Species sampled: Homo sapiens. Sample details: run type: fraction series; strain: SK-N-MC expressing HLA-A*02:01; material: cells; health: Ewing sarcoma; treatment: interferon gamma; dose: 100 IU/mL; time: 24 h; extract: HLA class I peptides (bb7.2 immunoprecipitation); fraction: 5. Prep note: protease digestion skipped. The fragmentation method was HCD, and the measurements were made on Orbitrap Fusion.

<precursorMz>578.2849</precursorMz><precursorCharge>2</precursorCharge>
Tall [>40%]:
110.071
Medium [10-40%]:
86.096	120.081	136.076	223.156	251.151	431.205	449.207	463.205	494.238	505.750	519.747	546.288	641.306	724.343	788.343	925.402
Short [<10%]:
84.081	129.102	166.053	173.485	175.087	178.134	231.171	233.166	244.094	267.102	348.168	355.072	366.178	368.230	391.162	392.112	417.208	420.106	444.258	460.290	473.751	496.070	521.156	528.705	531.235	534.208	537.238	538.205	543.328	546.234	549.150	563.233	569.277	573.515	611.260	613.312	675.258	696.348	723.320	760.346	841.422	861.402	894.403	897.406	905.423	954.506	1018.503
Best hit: HLDQFM(ox)HIV - very strong, 99%
Formula: C52H78N14O14S
Mass error: +0.8 ppm
Matched intensity: 67%
Bond coverage: 8 of 8
Protein: Bridge-like lipid transfer protein family member 1 (BLTP1, Q2LD37)
Residues: 242-250
Protein's organism: Homo sapiens
Observed mass: 1154.555 Da
Peaks accounted for: L/I immonium = 86.10, H immonium = 110.07, F immonium = 120.08, a2 = 223.16, y2 = 231.17, DQ internal = 244.09, b2 = 251.15, b3-H2O = 348.17, b3 = 366.18, y3 = 368.23, DQF internal = 391.16, b7²⁺ = 463.21, b4 = 494.24, b8²⁺ = 519.75, precursor-CH4SO²⁺ = 546.29, precursor-H2O²⁺ = 569.28, a5 = 613.31, b5 = 641.31, b6-CH4SO = 724.34, a6 = 760.35, b6 = 788.34, y7-CH4SO = 841.42, b7-CH4SO = 861.40, a7 = 897.41, y7 = 905.42, b7 = 925.40, y8-CH4SO = 954.51, y8 = 1018.50